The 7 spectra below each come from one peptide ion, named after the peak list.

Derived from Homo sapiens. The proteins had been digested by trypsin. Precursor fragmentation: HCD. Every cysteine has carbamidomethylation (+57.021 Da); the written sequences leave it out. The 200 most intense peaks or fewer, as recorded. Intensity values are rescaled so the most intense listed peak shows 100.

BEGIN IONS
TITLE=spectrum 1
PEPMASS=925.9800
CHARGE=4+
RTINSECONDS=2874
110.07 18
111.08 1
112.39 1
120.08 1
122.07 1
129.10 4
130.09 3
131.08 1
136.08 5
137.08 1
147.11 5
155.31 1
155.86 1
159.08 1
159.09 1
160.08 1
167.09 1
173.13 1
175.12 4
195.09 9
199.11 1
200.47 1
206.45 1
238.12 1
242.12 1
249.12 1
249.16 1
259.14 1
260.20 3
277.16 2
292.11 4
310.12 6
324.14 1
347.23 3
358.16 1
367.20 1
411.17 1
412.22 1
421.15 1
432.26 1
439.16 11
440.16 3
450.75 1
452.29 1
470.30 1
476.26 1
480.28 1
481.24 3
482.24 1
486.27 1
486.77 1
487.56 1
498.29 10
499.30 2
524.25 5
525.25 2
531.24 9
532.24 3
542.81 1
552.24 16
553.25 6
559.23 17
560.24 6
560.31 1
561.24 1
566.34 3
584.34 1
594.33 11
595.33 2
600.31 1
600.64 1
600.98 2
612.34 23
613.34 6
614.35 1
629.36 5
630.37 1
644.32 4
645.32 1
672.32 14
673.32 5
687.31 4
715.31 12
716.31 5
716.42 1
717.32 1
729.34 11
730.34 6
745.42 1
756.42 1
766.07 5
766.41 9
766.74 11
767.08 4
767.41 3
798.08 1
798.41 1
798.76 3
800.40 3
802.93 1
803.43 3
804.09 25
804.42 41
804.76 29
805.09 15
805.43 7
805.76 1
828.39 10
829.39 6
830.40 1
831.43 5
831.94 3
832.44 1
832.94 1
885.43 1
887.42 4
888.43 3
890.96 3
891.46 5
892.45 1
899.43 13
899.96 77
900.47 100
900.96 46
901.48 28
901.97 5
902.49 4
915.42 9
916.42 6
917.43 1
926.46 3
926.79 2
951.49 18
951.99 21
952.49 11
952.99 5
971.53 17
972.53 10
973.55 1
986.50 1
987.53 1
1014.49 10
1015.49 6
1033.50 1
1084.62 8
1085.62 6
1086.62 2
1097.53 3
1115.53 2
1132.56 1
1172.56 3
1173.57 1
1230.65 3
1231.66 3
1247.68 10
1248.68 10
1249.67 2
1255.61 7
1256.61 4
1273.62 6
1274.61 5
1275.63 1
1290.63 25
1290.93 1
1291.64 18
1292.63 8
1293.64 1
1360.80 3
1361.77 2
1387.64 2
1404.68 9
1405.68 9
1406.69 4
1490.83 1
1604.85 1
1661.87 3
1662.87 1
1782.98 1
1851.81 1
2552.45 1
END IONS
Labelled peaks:
- y16^2 isotope, 900.47
- y16^2, 899.96
- y16^2 2nd isotope, 900.96
- b11, 1290.63
- b11 isotope, 1291.64
- immonium H, 110.07
- b4-NH3, 559.23
- y9, 971.53
- b5-NH3, 672.32
- internal HGDE, 439.16
- b6-NH3, 729.34
- y21^3 isotope, 766.74
- y11, 1247.68
- y11 isotope, 1248.68
- b8-NH3, 1014.49
- y9 isotope, 972.53
- b13, 1404.68
- b7-NH3, 915.42
- y21^3, 766.41
- internal HG, 195.09
- b13 isotope, 1405.68
- y10, 1084.62
- b11 2nd isotope, 1292.63
- internal HGD, 310.12
- b11-NH3, 1273.62
- b7-NH3 isotope, 916.42
- y10 isotope, 1085.62
- b8-NH3 isotope, 1015.49
- b4-NH3 isotope, 560.24
- b6-NH3 isotope, 730.34
- b5-NH3 isotope, 673.32
- immonium Y, 136.08
- y16-NH3^2, 891.46
- b11-NH3 isotope, 1274.61
- y15^2, 831.43
- y1, 175.12
- b13 2nd isotope, 1406.69
- y21^3 2nd isotope, 767.08
- y21^3 3rd isotope, 767.41
- y15^2 isotope, 831.94
- y16-H2O^2, 890.96
- b10-NH3, 1172.56
- internal HGDE isotope, 440.16
- y15, 1661.87
- y11-NH3, 1230.65
- y11 2nd isotope, 1249.67
- b9-NH3, 1115.53
- internal IY, 277.16
- y10 2nd isotope, 1086.62
- b13-NH3, 1387.64
- y15 isotope, 1662.87
- y14, 1604.85
- b11 3rd isotope, 1293.64
- y15^2 2nd isotope, 832.44
- b9, 1132.56
- b7-NH3 2nd isotope, 917.43
- y4, 560.31
- y16^3, 600.31
- internal IY-CO, 249.16
- immonium F, 120.08
- y9^2, 486.27
- b4-NH3 2nd isotope, 561.24
- y14^2, 802.93
- y15^2 3rd isotope, 832.94
- b10-NH3 isotope, 1173.57
- y9^2 isotope, 486.77
- immonium W, 159.09
- immonium H isotope, 111.08
- internal TG, 159.08
- y10^2, 542.81
- internal DEI, 358.16
- y8^2, 450.75
- internal HG-CO, 167.09
- y3, 432.26
- internal TG-CO, 131.08
- immonium Y isotope, 137.08
Peptide call: QFYHLGWVTGTGGGISLKHGDEIYIAPSGVQKER (90%)
Precursor mass error: +3.0 ppm
Explained intensity: 55%
Taxon: Homo sapiens
Precursor neutral mass: 3699.891 Da
Residues the ladder does not order: Q1-T9, G10-T11, G14-K18, D21-I23, P27-V30, K32-E33

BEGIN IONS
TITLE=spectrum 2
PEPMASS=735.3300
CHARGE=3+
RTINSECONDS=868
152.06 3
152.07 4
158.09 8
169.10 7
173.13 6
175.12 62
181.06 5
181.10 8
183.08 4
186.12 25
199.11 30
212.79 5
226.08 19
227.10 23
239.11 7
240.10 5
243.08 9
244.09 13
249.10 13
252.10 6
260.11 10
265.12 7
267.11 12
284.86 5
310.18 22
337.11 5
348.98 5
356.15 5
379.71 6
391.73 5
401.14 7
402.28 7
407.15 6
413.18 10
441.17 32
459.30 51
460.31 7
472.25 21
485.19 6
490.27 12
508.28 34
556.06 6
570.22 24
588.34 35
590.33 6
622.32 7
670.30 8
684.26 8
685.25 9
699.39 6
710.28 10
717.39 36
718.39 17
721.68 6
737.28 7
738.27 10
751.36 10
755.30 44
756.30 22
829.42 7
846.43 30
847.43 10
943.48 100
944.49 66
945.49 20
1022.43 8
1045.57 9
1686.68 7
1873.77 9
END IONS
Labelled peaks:
- y8, 943.48
- y8 isotope, 944.49
- y1, 175.12
- y4, 459.30
- b7, 755.30
- y6, 717.39
- y5, 588.34
- b4, 441.17
- internal PE-CO, 199.11
- y7, 846.43
- internal GK, 186.12
- b5, 570.22
- internal PE, 227.10
- b7 isotope, 756.30
- y8^2, 472.25
- internal EN-H2O, 226.08
- y6 isotope, 718.39
- internal EN, 244.09
- internal EH-H2O, 249.10
- internal EH, 267.11
- a4, 413.18
- y7 isotope, 847.43
- b7-NH3, 738.27
- internal PEEEGK, 670.30
- y1-NH3, 158.09
- b6, 684.26
- y4 isotope, 460.31
- internal EH-CO, 239.11
- y3, 402.28
- y7-NH3, 829.42
- b7-H2O, 737.28
Peptide call: SSEHENAYEN(deam)VPEEEGKVR (90%); alternatively SSEHENAYENVPEEEGKVR isolated at M+1 (5%)
Deamidation and a 13C precursor both add about 1 Da.
Precursor mass error: +0.7 ppm
Explained intensity: 71%
Taxon: Homo sapiens
Precursor neutral mass: 2202.968 Da
Residues the ladder does not order: S1-H4, Y8-V11, K17-V18

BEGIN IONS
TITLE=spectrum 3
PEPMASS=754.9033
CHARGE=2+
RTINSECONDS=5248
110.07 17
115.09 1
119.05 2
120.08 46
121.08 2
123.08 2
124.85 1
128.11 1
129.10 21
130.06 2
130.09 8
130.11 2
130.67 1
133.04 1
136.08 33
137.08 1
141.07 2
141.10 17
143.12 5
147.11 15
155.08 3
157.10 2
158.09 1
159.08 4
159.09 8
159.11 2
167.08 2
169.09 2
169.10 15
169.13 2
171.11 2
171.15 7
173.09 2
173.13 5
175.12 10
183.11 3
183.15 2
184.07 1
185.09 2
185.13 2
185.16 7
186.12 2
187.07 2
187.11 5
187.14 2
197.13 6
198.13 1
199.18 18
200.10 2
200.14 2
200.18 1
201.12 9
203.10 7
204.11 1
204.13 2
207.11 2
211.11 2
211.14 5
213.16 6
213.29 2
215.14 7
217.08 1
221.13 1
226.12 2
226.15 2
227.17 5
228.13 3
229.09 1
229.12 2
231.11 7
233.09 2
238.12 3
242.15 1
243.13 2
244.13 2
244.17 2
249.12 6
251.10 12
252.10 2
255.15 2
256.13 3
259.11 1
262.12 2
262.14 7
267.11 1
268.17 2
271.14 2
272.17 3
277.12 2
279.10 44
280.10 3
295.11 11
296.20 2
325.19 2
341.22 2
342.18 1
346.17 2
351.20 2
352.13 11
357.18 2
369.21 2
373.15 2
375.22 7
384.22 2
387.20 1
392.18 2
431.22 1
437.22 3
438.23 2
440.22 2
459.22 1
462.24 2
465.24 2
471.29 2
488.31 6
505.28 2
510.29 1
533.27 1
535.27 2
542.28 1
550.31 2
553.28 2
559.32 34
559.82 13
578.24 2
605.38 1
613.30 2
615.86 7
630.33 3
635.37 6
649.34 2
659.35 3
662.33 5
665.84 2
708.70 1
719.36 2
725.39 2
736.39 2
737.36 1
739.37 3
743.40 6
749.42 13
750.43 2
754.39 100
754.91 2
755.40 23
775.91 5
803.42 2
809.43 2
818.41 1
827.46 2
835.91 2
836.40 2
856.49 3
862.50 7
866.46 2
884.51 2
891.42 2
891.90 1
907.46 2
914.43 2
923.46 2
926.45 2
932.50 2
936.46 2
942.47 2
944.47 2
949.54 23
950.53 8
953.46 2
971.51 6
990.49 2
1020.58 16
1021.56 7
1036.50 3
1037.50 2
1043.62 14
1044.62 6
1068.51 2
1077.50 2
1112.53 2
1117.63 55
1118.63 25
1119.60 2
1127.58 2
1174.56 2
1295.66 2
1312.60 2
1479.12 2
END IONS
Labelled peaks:
- y10, 1117.63
- immonium F, 120.08
- b2, 279.10
- y10^2, 559.32
- immonium Y, 136.08
- y10 isotope, 1118.63
- y8, 949.54
- y1-H2O, 129.10
- internal IL-CO, 199.18
- internal PA-CO, 141.10
- y9, 1020.58
- internal PA, 169.10
- y1, 147.11
- y6, 749.42
- y10^2 isotope, 559.82
- a2, 251.10
- internal SI, 201.12
- y1-NH3, 130.09
- y2, 262.14
- y3, 375.22
- y11^2, 615.86
- y7, 862.50
- y5, 635.37
- y4, 488.31
- internal SI-CO, 173.13
- internal IL, 227.17
- internal LP, 211.14
- internal AS, 159.08
- b2 isotope, 280.10
- internal IN, 228.13
- internal PAS-H2O, 238.12
- internal SI-H2O, 183.11
- internal PAS, 256.13
- immonium F isotope, 121.08
- internal LP-CO, 183.15
- internal LPAS, 369.21
- internal SINF, 462.24
- y6 isotope, 750.43
- b3, 392.18
- y2-H2O, 244.13
- internal IN-CO, 200.14
- prec^2, 754.91
- y10-H2O^2, 550.31
- internal AS-H2O, 141.07
- internal NF, 262.12
- internal DL, 229.12
- y1-H2O isotope, 130.11
- y8-NH3, 932.50
- a2 isotope, 252.10
- internal IL-CO isotope, 200.18
- immonium Y isotope, 137.08
Peptide call: YDLPASINFILN(deam)K (99%)
Precursor mass error: -0.1 ppm
Explained intensity: 51%
Taxon: Homo sapiens
Precursor neutral mass: 1507.792 Da
Residues the ladder does not order: Y1-D2

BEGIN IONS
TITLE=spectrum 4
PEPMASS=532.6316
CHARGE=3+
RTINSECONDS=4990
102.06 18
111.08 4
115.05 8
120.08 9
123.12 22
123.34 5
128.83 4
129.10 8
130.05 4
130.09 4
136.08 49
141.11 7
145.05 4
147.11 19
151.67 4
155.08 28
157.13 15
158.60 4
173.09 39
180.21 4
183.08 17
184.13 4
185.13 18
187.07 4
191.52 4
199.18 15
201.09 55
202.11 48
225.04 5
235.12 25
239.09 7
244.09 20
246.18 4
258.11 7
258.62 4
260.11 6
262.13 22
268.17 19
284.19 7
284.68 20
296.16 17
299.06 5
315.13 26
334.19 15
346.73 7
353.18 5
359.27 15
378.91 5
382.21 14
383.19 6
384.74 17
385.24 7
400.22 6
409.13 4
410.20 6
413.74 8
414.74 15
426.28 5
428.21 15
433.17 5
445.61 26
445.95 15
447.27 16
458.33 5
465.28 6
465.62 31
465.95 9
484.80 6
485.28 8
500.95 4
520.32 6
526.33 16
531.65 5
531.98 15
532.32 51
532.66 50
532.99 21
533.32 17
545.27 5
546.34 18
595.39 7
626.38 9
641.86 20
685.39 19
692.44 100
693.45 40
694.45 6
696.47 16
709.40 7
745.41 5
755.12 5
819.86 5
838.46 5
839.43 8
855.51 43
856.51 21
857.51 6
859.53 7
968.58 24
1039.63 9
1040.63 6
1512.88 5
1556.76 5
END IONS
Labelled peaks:
- y6, 692.44
- b2, 201.09
- immonium Y, 136.08
- y7, 855.51
- y6 isotope, 693.45
- a2, 173.09
- internal GGQ(deam)A, 315.13
- internal PH, 235.12
- y8, 968.58
- y7 isotope, 856.51
- internal GGQ(deam), 244.09
- y12^2, 641.86
- y1, 147.11
- internal PHVLV, 546.34
- internal AL, 185.13
- a1, 102.06
- b2-H2O, 183.08
- b3-H2O, 296.16
- internal PHVL, 447.27
- y3, 359.27
- internal PHV, 334.19
- internal AL-CO, 157.13
- b5, 428.21
- y9, 1039.63
- internal GG, 115.05
- y1-H2O, 129.10
- internal GQ(deam)A, 258.11
- y5, 595.39
- y6^2, 346.73
- y9^2, 520.32
- y7 2nd isotope, 857.51
- y9 isotope, 1040.63
- b5-H2O, 410.20
- y8^2, 484.80
- y6 2nd isotope, 694.45
- a5, 400.22
- y4, 458.33
- b4-H2O, 353.18
- internal GQ(deam), 187.07
- y2, 246.18
- y1-NH3, 130.09
Peptide call: EALGGQ(deam)ALYPHVLVK (99%)
Precursor mass error: +0.7 ppm
Explained intensity: 51%
Taxon: Homo sapiens
Precursor neutral mass: 1594.873 Da
Residues the ladder does not order: E1-A2

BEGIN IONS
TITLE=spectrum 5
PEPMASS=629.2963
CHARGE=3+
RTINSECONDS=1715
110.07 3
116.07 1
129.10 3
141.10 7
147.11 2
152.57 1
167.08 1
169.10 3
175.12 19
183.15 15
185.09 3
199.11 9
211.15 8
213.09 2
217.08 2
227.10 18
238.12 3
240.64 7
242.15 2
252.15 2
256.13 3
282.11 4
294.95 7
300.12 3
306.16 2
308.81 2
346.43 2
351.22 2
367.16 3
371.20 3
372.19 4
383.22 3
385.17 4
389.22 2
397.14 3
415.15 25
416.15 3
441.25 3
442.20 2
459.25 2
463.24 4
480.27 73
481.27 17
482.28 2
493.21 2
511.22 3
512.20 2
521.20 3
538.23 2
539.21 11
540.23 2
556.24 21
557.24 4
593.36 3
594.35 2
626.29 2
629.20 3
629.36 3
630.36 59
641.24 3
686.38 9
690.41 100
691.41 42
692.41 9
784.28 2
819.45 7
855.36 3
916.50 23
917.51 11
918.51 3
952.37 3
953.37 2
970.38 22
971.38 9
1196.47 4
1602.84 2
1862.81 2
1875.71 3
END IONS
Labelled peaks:
- y6, 690.41
- y4, 480.27
- y6 isotope, 691.41
- internal PSDD, 415.15
- y8, 916.50
- b10, 970.38
- b6, 556.24
- y1, 175.12
- internal PE, 227.10
- y4 isotope, 481.27
- internal PL-CO, 183.15
- b6-NH3, 539.21
- y8 isotope, 917.51
- b10 isotope, 971.38
- y6 2nd isotope, 692.41
- internal PE-CO, 199.11
- internal PL, 211.15
- y4^2, 240.64
- a2, 141.10
- y7, 819.45
- b4, 385.17
- b12, 1196.47
- y4-NH3, 463.24
- b6 isotope, 557.24
- internal PSD-H2O, 282.11
- internal PSD, 300.12
- b3, 256.13
- y5, 593.36
- b9, 855.36
- y8 2nd isotope, 918.51
- b2, 169.10
- b4-H2O, 367.16
- internal PSDDPE, 641.24
- b10-H2O, 952.37
- internal PS, 185.09
- immonium H, 110.07
- internal PSDD isotope, 416.15
- b3-H2O, 238.12
- y3, 383.22
- b6-H2O, 538.23
- b10-H2O isotope, 953.37
- internal DP, 213.09
- b5, 442.20
- internal PSDDP, 512.20
- internal SE, 217.08
- internal PAH, 306.16
- y4 2nd isotope, 482.28
- internal PS-H2O, 167.08
Peptide call: PASEGNPSDDPEPLPAHR (99%)
Precursor mass error: +3.6 ppm
Explained intensity: 79%
Taxon: Homo sapiens
Precursor neutral mass: 1884.867 Da
Residues the ladder does not order: P1-A2, P7-D9, A16-H17

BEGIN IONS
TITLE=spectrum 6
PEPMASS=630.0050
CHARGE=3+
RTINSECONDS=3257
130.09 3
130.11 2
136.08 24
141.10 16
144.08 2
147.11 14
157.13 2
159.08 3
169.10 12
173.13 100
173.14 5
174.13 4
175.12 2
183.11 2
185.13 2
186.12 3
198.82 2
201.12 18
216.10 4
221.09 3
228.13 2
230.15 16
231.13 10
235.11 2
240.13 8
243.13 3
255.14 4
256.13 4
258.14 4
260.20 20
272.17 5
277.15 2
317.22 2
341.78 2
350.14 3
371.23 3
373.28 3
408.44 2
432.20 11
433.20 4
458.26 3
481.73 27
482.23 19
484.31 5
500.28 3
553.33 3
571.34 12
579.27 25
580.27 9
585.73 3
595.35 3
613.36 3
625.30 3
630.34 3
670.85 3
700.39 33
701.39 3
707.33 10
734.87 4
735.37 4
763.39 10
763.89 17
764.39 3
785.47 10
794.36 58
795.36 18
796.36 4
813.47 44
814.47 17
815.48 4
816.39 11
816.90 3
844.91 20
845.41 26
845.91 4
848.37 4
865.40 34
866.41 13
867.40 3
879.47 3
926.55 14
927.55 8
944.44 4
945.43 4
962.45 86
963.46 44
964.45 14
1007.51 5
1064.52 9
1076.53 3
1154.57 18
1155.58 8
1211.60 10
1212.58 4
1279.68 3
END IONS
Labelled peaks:
- a2, 173.13
- y8, 962.45
- y6, 794.36
- b7, 813.47
- y8 isotope, 963.46
- y7, 865.40
- b6, 700.39
- y8^2, 481.73
- y4, 579.27
- y8^2 isotope, 482.23
- b2, 201.12
- y6 isotope, 795.36
- b7 isotope, 814.47
- internal EK-CO, 230.15
- internal PA-CO, 141.10
- y8 2nd isotope, 964.45
- b8, 926.55
- y7 isotope, 866.41
- internal PA, 169.10
- b5, 571.34
- y3, 432.20
- y5, 707.33
- a7, 785.47
- y4 isotope, 580.27
- internal EK-H2O, 240.13
- b8 isotope, 927.55
- y2, 272.17
- internal LEKL, 484.31
- y8-H2O, 944.44
- y2-NH3, 255.14
- a2 isotope, 174.13
- internal PAS, 256.13
- y8-NH3, 945.43
- internal EK, 258.14
- y6 2nd isotope, 796.36
- b7 2nd isotope, 815.48
- y7-NH3, 848.37
- y3 isotope, 433.20
- internal SQ, 216.10
- internal LE, 243.13
- y7 2nd isotope, 867.40
- b5-H2O, 553.33
- b4, 458.26
- internal LEK, 371.23
- b6 isotope, 701.39
- internal AS, 159.08
- y1, 175.12
- b2-H2O, 183.11
Peptide call: SLEKLEIIPASQFCPR (99%)
Precursor mass error: +0.4 ppm
Explained intensity: 72%
Taxon: Homo sapiens
Precursor neutral mass: 1886.993 Da
Residues the ladder does not order: S1-L2, E3-K4

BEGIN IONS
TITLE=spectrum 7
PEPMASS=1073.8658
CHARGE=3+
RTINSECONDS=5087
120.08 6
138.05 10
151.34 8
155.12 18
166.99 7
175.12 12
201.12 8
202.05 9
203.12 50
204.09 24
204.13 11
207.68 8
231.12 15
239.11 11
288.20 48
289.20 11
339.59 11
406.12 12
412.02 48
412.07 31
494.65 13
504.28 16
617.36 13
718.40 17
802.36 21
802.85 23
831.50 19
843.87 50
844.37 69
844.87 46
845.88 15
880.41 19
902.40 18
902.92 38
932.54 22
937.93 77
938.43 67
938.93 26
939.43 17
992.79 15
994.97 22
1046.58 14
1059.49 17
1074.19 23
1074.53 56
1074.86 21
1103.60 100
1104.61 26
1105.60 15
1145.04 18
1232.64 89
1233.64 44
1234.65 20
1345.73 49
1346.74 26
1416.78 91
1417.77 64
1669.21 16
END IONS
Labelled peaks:
- y10, 1103.60
- y13, 1416.78
- y11, 1232.64
- b15^2, 937.93
- b13-H2O^2 isotope, 844.37
- b15^2 isotope, 938.43
- b13-H2O^2, 843.87
- a2, 203.12
- y12, 1345.73
- y2, 288.20
- b13-H2O^2 2nd isotope, 844.87
- y11 isotope, 1233.64
- y10 isotope, 1104.61
- b15^2 2nd isotope, 938.93
- y12 isotope, 1346.74
- y8, 932.54
- b12^2, 802.36
- y11 2nd isotope, 1234.65
- y7, 831.50
- b14^2, 902.40
- b15^2 3rd isotope, 939.43
- y6, 718.40
- y4, 504.28
- b2, 231.12
- y10 2nd isotope, 1105.60
- y9, 1046.58
- y5, 617.36
- y1, 175.12
- y2 isotope, 289.20
- internal HT, 239.11
- a2 isotope, 204.13
- internal TV, 201.12
Peptide call: VMEETYYHHIYHTVAIEGNTLTLSEIR (99%)
Precursor mass error: +1.5 ppm
Explained intensity: 67%
Taxon: Homo sapiens
Precursor neutral mass: 3218.576 Da
Residues the ladder does not order: V1-M2, E3-H12, T13-V14, S24-E25